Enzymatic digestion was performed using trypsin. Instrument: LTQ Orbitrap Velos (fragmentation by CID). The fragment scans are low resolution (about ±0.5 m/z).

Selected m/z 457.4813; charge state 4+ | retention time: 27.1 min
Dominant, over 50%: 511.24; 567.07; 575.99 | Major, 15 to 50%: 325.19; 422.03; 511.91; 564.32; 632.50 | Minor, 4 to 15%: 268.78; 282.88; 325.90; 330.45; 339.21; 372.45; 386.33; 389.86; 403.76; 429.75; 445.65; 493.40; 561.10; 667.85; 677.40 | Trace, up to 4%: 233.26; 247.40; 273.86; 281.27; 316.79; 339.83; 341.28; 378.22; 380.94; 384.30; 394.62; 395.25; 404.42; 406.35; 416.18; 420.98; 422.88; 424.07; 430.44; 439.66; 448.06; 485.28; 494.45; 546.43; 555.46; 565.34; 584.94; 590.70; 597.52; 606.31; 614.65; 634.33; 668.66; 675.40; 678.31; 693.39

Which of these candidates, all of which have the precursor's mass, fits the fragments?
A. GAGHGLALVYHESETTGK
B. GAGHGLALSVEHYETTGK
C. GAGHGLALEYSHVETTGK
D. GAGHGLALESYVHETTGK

Choice C, GAGHGLALEYSHVETTGK. Matches (b and y ions) = 16 for A, 17 for B, 24 for C and 20 for D.

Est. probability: 99%
Matched peaks: b(8)-18^2 at 330.45 | b(8)^2 at 339.21 | b(9)^2 at 403.76 | y(4) at 406.35 | y(11)^3 at 422.03 | y(8)^2 at 429.75 | b(6) at 493.40 | b(6) M+1 at 494.45 | y(9)^2 at 511.24 | b(7) at 564.32 | b(7) M+1 at 565.34 | y(16)^3 or y(10)-18^2 at 567.07 | y(10)^2 at 575.99 | y(11)^2 at 632.50 | y(12)^2 at 667.85 | b(8) at 677.40 | b(8) M+1 at 678.31